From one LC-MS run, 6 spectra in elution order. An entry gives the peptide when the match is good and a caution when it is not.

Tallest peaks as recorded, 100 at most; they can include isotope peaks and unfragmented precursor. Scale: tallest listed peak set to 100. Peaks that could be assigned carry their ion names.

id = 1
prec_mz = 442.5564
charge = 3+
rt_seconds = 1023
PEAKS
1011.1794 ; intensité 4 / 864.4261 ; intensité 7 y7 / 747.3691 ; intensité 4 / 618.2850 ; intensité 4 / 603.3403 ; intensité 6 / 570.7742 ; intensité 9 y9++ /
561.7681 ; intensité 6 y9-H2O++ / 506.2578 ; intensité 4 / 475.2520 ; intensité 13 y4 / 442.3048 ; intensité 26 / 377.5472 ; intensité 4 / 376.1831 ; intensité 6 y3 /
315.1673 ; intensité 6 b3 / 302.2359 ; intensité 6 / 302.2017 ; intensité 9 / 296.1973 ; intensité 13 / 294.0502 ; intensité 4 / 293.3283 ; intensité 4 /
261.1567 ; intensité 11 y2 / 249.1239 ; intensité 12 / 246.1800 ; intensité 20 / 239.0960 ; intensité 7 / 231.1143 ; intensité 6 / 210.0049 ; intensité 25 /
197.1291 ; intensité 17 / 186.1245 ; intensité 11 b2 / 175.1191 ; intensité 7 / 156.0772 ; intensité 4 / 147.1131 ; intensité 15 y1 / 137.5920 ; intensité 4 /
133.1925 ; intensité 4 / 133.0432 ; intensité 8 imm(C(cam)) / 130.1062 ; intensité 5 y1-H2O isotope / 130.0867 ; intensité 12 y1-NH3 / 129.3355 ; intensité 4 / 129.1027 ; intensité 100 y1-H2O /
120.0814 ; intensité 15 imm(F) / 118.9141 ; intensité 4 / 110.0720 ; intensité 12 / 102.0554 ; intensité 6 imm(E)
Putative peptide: GKEFTC(cam)KVN(deam)NK
Estimated probability: 85%
Alternatives: GKEFTC(cam)KVNN(deam)K [10%]
Same sequence; the site is what is uncertain.
Share of listed intensity explained: 51%; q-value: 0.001

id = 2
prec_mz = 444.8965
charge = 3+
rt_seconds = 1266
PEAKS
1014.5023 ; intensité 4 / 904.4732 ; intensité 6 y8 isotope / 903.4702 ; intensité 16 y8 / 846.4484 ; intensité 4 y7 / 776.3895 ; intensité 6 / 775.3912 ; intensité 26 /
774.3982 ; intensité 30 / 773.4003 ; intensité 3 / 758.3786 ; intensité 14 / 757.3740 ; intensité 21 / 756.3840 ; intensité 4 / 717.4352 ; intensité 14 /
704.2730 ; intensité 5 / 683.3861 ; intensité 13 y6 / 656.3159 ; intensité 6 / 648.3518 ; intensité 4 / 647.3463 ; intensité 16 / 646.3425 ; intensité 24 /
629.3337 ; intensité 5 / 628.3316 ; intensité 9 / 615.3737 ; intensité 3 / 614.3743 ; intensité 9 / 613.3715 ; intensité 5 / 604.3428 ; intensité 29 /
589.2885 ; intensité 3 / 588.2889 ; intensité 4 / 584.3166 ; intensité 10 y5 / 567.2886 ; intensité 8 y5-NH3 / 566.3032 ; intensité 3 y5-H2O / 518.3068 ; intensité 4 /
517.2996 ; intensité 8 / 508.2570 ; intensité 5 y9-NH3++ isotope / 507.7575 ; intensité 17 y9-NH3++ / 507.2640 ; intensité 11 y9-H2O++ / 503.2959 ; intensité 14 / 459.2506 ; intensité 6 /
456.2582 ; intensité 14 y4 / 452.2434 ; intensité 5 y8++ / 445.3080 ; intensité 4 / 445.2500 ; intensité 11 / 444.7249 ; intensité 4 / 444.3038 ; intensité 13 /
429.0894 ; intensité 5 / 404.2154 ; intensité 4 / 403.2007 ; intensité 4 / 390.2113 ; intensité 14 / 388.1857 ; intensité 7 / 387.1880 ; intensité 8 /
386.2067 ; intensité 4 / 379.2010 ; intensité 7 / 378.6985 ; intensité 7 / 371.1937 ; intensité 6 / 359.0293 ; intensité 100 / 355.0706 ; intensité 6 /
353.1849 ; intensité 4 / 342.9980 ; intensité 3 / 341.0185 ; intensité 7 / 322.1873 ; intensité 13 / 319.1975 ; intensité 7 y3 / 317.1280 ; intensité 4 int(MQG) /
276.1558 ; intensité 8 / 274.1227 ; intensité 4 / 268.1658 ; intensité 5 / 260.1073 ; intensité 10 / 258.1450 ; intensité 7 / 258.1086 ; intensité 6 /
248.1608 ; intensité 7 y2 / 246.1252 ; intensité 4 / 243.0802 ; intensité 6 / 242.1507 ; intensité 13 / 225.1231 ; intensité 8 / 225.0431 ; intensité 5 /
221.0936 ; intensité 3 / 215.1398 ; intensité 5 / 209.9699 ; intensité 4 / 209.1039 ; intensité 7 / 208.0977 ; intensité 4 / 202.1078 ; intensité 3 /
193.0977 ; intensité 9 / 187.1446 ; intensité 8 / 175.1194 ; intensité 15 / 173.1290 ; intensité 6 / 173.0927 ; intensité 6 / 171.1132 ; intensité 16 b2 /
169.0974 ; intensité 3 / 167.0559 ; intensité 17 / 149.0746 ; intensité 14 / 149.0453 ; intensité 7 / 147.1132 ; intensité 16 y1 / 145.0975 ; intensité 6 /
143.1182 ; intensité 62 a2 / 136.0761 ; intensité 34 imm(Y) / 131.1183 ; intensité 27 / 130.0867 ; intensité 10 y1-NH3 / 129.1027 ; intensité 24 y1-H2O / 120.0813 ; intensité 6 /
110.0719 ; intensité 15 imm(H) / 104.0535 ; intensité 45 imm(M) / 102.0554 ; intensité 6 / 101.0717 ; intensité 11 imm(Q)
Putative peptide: GLMQGYVQHATK
Estimated probability: 99%
Share of listed intensity explained: 33%; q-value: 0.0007

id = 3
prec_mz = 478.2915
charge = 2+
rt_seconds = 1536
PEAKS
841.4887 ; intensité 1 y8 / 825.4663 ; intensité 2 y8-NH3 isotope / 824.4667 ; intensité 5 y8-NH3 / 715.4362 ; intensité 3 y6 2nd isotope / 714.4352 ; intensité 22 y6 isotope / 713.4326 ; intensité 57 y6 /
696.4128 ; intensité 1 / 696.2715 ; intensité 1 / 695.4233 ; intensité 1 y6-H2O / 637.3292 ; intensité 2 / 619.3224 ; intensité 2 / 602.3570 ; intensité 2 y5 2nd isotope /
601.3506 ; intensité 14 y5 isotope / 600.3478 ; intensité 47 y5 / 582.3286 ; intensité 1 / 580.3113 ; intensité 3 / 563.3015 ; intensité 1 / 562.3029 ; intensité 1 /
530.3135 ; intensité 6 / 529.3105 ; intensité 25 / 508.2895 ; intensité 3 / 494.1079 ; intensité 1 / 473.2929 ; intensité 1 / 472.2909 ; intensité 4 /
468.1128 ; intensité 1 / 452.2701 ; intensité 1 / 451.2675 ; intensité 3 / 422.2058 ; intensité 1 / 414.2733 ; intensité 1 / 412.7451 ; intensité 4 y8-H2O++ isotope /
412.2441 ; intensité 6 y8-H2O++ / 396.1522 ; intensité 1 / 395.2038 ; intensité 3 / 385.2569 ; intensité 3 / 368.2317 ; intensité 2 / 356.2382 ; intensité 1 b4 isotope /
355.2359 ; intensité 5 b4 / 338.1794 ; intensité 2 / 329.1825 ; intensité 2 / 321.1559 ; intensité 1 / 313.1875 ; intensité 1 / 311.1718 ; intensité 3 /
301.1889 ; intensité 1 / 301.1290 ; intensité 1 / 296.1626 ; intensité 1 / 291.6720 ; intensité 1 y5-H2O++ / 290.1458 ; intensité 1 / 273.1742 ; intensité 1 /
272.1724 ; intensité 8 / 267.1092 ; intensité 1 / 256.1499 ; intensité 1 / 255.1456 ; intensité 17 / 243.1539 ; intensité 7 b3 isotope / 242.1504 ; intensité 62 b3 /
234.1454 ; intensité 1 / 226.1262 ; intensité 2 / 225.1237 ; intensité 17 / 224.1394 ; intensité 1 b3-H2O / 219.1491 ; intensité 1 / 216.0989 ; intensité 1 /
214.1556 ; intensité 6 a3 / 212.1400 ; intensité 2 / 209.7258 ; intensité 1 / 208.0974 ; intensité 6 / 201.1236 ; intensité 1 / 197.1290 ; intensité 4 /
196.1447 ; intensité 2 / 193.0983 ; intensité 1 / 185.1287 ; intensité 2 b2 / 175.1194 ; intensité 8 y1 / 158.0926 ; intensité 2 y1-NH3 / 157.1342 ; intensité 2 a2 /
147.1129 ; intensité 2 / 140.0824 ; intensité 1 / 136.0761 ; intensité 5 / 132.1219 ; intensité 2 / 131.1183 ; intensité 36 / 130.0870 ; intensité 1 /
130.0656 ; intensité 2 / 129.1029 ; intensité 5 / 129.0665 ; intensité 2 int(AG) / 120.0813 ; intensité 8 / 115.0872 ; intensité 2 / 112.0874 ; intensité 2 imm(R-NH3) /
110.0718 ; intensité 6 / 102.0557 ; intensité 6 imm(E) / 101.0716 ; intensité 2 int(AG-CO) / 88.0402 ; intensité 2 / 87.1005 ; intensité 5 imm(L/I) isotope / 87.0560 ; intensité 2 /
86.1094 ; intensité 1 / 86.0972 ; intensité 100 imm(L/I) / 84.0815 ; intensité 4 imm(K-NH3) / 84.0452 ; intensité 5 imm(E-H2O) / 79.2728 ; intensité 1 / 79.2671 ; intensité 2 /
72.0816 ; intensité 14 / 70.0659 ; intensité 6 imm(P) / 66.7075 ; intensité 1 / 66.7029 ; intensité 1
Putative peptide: LAGLKPAER via the M+1 peak
Estimated probability: 85%
Share of listed intensity explained: 62%; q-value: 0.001

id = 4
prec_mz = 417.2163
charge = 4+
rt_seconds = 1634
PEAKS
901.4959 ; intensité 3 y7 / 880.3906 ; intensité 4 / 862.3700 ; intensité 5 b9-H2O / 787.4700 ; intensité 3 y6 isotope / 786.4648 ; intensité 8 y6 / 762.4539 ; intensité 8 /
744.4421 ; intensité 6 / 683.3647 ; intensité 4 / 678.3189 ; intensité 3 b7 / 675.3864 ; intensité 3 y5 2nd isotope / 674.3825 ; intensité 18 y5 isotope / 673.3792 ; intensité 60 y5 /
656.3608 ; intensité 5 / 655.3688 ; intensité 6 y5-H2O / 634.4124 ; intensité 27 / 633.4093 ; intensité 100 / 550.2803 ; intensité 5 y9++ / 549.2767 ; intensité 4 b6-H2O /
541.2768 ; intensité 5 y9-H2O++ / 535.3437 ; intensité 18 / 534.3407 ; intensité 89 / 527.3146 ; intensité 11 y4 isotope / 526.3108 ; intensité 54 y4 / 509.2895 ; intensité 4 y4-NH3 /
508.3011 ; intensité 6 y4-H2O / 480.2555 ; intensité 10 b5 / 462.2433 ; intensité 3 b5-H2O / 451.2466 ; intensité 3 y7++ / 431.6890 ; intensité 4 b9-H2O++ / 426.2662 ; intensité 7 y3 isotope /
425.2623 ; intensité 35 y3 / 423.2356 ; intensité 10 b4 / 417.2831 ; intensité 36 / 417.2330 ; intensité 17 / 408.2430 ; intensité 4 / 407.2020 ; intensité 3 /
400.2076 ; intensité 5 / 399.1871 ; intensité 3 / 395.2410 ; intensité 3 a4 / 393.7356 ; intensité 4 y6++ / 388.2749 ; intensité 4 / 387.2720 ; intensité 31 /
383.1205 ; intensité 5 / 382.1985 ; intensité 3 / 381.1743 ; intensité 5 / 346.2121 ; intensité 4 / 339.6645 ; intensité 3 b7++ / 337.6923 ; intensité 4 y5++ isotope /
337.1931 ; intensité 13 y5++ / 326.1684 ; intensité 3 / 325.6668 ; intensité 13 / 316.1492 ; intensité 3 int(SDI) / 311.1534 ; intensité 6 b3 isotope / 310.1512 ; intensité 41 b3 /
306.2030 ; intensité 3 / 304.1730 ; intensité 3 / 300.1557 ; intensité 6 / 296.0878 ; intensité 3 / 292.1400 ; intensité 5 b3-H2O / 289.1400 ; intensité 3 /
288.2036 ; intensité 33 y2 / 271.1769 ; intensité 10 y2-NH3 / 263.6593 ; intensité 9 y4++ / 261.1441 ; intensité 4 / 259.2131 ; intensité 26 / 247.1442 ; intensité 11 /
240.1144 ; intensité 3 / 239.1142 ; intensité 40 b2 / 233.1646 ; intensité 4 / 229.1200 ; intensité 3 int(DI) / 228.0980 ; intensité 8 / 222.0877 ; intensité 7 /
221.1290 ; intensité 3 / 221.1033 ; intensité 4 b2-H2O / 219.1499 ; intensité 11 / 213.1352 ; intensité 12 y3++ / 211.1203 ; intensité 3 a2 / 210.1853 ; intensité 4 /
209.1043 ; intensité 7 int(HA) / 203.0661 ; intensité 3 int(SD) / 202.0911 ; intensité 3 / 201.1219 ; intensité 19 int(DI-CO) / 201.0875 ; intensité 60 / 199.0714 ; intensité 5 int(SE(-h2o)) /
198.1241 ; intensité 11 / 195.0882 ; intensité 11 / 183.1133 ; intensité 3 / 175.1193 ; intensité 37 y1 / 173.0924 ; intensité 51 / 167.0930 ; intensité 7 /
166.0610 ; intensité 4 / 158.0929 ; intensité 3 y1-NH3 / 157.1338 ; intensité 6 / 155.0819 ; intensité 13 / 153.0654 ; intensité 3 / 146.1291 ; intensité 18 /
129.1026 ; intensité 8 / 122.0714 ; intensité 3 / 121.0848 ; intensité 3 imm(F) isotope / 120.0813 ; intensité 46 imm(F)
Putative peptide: THALGSE(-h2o)SDIFTHLR
Estimated probability: 65%
Alternatives: THALGS(-h2o)ESDIFTHLR [20%]; THALGSES(-h2o)DIFTHLR [5%]
Same sequence; the site is what is uncertain.

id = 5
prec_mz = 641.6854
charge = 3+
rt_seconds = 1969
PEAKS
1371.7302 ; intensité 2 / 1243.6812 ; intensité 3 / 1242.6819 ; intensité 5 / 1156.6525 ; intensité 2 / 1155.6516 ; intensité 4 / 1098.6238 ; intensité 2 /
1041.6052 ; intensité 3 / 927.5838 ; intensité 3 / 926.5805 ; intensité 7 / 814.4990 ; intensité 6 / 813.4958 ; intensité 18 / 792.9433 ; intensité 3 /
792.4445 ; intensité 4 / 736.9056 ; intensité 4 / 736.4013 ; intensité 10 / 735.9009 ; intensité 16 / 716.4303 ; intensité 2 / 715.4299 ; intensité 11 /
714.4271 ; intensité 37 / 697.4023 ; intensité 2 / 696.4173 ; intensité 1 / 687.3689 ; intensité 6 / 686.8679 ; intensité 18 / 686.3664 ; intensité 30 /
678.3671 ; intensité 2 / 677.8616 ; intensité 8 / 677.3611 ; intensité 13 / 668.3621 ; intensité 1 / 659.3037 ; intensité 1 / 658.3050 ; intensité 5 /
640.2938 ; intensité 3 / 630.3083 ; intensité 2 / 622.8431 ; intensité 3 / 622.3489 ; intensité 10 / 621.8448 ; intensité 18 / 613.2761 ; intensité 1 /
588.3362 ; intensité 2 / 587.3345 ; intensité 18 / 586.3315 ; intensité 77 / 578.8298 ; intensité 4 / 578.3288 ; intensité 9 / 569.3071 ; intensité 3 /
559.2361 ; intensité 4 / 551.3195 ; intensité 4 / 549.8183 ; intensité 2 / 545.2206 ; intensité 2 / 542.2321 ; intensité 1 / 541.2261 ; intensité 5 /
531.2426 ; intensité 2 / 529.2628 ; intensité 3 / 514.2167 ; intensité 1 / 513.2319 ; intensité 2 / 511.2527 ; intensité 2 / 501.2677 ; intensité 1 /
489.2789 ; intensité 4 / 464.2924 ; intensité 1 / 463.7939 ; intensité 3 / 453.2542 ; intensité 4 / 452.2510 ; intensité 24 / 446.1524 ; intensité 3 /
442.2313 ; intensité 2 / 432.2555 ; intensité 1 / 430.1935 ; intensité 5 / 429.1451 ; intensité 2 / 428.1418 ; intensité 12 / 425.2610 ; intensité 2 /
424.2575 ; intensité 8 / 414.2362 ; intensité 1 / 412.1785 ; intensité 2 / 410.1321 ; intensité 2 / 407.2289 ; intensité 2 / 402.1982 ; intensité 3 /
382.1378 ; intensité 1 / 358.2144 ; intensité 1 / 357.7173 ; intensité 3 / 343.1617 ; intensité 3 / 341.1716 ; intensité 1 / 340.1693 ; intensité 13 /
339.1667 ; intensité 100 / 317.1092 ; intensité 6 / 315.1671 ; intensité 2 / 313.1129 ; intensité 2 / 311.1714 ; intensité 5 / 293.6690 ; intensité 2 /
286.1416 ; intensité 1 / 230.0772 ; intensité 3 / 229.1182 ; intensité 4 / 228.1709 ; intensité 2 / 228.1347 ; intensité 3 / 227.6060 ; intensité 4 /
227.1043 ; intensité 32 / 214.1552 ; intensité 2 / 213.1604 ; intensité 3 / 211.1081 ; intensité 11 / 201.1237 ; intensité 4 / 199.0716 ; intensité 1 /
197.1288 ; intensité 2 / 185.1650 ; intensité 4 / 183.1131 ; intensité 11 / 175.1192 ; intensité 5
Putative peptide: unassigned

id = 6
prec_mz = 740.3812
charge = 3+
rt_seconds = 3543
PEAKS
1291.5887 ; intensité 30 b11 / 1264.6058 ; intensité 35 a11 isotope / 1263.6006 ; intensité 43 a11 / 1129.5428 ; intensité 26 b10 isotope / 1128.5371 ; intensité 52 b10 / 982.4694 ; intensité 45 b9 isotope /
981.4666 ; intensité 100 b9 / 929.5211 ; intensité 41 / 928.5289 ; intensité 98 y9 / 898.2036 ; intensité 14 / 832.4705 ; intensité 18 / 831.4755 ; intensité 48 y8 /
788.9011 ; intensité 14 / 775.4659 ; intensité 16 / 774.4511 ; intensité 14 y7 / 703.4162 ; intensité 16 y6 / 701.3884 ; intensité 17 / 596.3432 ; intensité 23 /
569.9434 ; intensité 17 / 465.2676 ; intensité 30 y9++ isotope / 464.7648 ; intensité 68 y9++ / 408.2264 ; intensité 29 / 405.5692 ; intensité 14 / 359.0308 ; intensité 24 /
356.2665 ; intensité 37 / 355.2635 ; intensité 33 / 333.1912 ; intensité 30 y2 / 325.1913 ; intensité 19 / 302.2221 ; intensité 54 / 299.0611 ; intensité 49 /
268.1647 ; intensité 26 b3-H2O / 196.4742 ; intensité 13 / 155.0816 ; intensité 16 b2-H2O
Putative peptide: ATLVC(cam)LVSDFYPGAVTVAWK and a sodium ion in place of a proton (+21.982 Da), position not fixed by the fragments
Estimated probability: 40%

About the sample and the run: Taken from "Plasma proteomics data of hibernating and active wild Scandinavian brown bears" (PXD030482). Organism of origin: Ursus arctos arctos. The proteins had been digested by trypsin. Fragmentation by HCD; spectra measured on Q Exactive HF.